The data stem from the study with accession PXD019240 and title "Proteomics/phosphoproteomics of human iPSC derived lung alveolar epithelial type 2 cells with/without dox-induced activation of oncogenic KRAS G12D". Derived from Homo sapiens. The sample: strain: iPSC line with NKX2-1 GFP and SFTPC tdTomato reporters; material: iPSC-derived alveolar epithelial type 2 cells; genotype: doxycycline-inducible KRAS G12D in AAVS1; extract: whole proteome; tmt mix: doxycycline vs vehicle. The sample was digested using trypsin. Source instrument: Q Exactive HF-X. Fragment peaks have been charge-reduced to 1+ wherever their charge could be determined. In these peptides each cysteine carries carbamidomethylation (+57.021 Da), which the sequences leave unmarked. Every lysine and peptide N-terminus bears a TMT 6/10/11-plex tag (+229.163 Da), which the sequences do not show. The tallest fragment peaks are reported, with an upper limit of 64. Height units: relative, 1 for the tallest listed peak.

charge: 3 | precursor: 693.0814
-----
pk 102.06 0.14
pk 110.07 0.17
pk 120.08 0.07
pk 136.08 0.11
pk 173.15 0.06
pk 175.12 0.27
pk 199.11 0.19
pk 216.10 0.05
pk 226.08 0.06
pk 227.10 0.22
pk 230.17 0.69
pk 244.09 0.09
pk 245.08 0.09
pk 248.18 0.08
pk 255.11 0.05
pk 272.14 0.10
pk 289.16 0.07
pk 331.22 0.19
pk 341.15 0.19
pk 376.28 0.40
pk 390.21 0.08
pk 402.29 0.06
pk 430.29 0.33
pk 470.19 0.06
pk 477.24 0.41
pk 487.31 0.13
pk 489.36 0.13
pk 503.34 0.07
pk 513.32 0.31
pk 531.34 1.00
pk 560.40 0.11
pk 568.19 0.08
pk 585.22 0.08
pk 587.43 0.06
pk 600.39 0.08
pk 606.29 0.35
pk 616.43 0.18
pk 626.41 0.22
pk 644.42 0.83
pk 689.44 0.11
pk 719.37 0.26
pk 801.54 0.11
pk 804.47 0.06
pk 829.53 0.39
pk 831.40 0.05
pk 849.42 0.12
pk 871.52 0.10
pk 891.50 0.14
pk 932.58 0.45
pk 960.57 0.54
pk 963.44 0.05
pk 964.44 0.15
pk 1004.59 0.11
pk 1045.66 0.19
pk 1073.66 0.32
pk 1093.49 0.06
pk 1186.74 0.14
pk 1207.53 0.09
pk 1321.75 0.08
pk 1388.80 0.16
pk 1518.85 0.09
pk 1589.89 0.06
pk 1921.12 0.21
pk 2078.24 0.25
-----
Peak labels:
imm E	102.06
tag ion	230.17
y1	376.28
y2	489.36
y3	560.40
b1	587.43
y4	689.44
a3	801.54
y5	804.47
b3	829.53
y6	891.50
a4	932.58
b4	960.57
y7	1004.59
a5	1045.66
b5	1073.66
b6	1186.74
b8	1388.80
Potential peptides:
#1 KQNMILSDEAIK (very strong)
PTMs: only the fixed ones | Molecular formula: C83[13C]12H164N19[15N]3O26S | Calculated mass: 2076.2221 Da | Mass error: +0.1 ppm | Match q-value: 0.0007 | Observed mass: 2076.222 Da | Order taken from the database: Q2-N3